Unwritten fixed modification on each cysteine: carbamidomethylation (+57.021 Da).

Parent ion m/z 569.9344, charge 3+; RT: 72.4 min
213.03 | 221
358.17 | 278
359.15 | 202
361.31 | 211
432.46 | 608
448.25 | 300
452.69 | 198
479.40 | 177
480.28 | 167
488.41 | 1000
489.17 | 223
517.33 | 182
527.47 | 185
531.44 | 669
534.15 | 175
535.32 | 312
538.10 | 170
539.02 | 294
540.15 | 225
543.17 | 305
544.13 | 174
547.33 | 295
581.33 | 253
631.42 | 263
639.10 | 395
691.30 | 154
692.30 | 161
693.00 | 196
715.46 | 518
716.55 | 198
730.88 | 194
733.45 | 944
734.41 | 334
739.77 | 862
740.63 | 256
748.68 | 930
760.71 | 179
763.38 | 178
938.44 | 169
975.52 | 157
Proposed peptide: IVSDGNGM[Oxidation]NAW[Oxidation]VAWR - 35%
Peaks accounted for: 488.41 = b10++, 733.45 = y5, 748.68 = y13++, 531.44 = y4, 432.46 = y3, 715.46 = y5-H2O, 639.10 = b12++, 734.41 = y5 13C, 361.31 = y2, 452.69 = b9++, 716.55 = y5-H2O 13C, 479.40 = b10-H2O++, 975.52 = b10

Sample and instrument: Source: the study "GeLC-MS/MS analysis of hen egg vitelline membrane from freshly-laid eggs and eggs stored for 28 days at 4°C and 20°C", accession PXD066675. Organism of origin: Gallus gallus. The sample: strain: Lohmann Tradition laying hens; material: egg vitelline membrane; time: 28 days storage; treatment: storage at 20 °C. Proteolysis was carried out with trypsin. Analysis was carried out on LTQ Orbitrap Velos. The fragment scans are low resolution (about ±0.5 m/z).